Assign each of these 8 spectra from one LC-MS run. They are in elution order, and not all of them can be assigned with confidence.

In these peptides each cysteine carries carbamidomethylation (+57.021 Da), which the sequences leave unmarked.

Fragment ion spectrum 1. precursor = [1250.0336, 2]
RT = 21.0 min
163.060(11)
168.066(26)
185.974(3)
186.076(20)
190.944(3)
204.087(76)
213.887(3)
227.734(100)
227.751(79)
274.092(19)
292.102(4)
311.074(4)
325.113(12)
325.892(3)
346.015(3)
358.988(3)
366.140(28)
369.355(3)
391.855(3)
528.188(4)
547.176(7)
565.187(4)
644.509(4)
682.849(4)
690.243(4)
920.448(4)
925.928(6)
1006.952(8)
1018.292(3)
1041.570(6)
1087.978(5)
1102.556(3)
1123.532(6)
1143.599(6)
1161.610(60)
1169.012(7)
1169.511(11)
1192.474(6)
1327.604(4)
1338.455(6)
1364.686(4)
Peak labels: -
Shortlist: unassigned

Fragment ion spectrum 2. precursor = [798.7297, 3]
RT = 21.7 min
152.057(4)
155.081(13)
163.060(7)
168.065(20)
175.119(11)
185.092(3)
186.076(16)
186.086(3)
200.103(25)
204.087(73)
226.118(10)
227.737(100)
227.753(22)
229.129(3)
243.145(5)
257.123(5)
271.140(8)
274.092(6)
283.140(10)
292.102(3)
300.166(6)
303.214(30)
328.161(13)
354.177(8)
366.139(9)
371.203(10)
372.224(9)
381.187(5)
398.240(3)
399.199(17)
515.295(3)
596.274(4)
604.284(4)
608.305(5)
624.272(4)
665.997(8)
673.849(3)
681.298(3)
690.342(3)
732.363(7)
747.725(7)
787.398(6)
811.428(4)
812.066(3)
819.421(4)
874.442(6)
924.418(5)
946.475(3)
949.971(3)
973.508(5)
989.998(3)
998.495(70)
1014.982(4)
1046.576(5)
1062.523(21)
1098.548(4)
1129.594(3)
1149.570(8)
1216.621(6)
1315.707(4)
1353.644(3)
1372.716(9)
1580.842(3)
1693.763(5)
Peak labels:
- 175.119: y1 +R
- 303.214: y2 +K
- 515.295: y4 +PD
- 787.398: y8
- 874.442: y9 +S
- 973.508: y10 +V
- 1129.594: y12 +GV
- 1216.621: y13 +S
- 1315.707: y14 +V
- 1372.716: y15 +G
- 819.421: y18 2+ +GAH
- 949.971: y21 2+ +SSS
- 998.495: y22 2+ +P
- 1062.523: y24 2+ +GA
- 732.363: y25 3+ +A
- 200.103: b3 +GAA
- 271.140: b4 +A
- 328.161: b5 +G
- 399.199: b6 +A
- 381.187: b6-H2O
- 243.145: a4
- 300.166: a5
- 371.203: a6
- 226.118: int GAP
Shortlist:
* GAAAGAPSSSGAHGVSGVVSGGSAPDKR: near certain
Modified residues: none | Bond coverage: 16 of 27

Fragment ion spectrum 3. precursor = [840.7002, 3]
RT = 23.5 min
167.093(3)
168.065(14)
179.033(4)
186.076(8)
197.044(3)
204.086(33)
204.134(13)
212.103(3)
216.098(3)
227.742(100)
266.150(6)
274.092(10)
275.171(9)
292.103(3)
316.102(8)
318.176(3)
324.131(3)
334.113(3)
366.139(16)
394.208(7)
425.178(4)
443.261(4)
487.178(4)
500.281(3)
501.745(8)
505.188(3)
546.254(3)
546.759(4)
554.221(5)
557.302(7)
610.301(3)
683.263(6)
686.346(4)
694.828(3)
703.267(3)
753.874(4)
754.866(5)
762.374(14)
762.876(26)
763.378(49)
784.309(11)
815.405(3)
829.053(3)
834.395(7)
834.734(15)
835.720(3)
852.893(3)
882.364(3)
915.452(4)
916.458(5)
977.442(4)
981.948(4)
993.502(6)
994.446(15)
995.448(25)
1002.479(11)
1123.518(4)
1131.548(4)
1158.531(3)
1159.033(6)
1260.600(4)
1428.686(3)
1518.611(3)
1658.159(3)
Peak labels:
- 204.134: y2 +GK
- 318.176: y3 +N
- 1002.479: y11
- 501.745: y11 2+
- 216.098: b2 +QS
- 505.188: b5 +SSD
- 1518.611: b15
- 487.178: b5-H2O
Shortlist:
* QSSSDPGSAENGQCLPEGSSAGVNGK: toss-up
Probably mixed in: TEGHEETPLPPAQSQTQEGGPAAGK, 3+, precursor 839.73. Ions: y3 275.171, b4 425.178, y5 443.261, y6 500.281, b5 554.221, y7 557.302, b6 683.263, y8 686.346, b7 784.309, y10 915.452, b9 994.446

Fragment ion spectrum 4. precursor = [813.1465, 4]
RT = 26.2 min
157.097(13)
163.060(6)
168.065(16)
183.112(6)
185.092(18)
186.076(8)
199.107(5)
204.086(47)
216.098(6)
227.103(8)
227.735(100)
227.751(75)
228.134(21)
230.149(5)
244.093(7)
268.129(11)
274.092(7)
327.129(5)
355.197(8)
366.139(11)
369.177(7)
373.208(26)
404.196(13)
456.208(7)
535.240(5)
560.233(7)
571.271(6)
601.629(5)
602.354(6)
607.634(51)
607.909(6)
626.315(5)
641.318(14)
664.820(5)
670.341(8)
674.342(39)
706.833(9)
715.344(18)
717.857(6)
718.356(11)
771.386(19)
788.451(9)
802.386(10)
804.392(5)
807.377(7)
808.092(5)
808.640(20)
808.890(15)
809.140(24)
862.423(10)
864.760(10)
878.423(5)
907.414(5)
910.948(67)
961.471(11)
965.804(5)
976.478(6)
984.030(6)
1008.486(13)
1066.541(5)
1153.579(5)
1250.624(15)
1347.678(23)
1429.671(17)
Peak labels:
- 373.208: y3 +PEK
- 602.354: y5 +TK
- 788.451: y7 +SV
- 1066.541: y9 +YD
- 1153.579: y10 +S
- 1250.624: y11 +P
- 1347.678: y12 +P
- 674.342: y12 2+
- 717.857: y13 2+ +S
- 862.423: y16 2+ +STT
- 910.948: y17 2+ +P
- 607.634: y17 3+
- 961.471: y18 2+ +T
- 641.318: y18 3+
- 228.134: b2 +LN
- 664.820: b12 2+
- 1429.671: b13 +T
- 715.344: b13 2+
- 355.197: y3-H2O
- 706.833: b13-NH3 2+
- 808.640: parent-H2O 4+
- 808.890: parent-NH3 4+
- 157.097: int PS-CO
- 185.092: int PS
- 199.107: int TP
- 216.098: int NE-CO
- 227.103: int PE
- 230.149: int KT
- 244.093: int NE
- 369.177: int SPPS
- 560.233: int PPSYD
- 571.271: int PEKTD
- 670.341: int PEKTDV
- 809.140: parent-NH3 4+ isotope
Shortlist:
* LNENSTPEKTDVTPSTTSPPSYDSVTKPEK: very likely
Modified residues: none | Bond coverage: 12 of 29

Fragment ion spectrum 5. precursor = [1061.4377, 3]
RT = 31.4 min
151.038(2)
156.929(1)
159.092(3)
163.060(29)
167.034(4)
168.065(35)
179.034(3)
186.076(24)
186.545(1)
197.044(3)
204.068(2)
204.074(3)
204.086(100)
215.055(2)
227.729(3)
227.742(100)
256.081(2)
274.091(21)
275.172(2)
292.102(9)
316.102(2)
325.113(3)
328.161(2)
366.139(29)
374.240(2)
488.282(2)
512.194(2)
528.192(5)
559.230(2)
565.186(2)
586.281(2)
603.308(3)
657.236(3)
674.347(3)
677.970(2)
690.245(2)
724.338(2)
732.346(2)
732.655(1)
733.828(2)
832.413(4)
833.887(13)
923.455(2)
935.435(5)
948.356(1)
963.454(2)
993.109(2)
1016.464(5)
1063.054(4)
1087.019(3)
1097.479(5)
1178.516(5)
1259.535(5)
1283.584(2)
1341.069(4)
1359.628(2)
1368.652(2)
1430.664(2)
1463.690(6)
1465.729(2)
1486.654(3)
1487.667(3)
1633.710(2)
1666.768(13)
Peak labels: -
Shortlist: no reliable match

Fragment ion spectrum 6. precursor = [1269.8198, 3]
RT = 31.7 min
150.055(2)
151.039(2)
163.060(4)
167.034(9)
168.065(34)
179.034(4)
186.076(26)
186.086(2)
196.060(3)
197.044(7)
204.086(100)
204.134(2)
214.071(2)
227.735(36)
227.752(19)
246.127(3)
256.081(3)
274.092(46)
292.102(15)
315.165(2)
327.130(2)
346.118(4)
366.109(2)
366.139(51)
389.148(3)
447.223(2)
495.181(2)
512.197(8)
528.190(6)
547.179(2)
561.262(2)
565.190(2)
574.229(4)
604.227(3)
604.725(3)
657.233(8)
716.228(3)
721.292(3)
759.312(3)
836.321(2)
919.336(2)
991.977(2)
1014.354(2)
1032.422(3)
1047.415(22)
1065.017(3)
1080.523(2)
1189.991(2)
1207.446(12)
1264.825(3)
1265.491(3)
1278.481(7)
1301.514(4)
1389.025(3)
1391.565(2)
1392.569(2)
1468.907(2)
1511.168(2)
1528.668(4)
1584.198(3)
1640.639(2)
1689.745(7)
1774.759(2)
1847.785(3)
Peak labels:
- 204.134: y2 +GK
- 447.223: y4 +DQ
- 561.262: y5 +N
- 721.292: y6 +C
- 836.321: y7 +D
- 1047.415: y9 +PN
- 1207.446: y10 +C
- 604.227: y10 2+
- 1278.481: y11 +A
- 1391.565: y12 +L
- 186.086: b2 +GQ
- 346.118: b3 +C
- 574.229: b5 +LD
- 759.312: b7 +GQ
- 919.336: b8 +C
- 1032.422: b9 +I
- 315.165: y3-NH3
- 604.725: y10 2+ isotope
- 1392.569: y12 isotope
Shortlist:
* GQCLDGQCICDQGFTGEDCSQLACPNDCNDQGK: very likely
Modified residues: only the fixed ones | Bond coverage: 15 of 32

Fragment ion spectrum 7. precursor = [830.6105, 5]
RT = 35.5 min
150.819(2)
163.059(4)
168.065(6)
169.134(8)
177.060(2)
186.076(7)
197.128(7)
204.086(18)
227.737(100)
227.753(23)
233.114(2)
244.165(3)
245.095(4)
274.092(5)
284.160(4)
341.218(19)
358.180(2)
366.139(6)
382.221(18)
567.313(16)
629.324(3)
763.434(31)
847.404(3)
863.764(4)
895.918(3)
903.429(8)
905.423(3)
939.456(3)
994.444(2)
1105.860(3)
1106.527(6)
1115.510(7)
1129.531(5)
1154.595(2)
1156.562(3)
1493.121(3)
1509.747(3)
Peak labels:
- 244.165: y2 +PK
- 341.218: y3 +P
- 567.313: y5 +PE
- 284.160: y5 2+
- 763.434: y7 +PV
- 382.221: y7 2+
- 903.429: b9
- 1115.510: b11 +PD
- 863.764: b24 3+
- 1105.860: b32 3+
- 1129.531: b33 3+ +A
- 358.180: int PM[+15.9949]L
Shortlist:
* APSHQGPVEPDPM[+15.9949]LSFTPVTLQSRPEPSSGDGAPVPEPPK: toss-up

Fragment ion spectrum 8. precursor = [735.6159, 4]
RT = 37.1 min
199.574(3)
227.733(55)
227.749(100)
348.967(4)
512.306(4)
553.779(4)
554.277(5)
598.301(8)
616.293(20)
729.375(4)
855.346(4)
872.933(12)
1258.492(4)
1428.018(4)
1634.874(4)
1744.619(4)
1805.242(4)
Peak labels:
- 616.293: y5
- 729.375: y6 +L
- 872.933: y16 2+
Shortlist:
* SPQAQDTPVSIAGGQTGCTIQLLPEQDK: toss-up

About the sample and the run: Protease for the digest: trypsin. Dissociation method: HCD.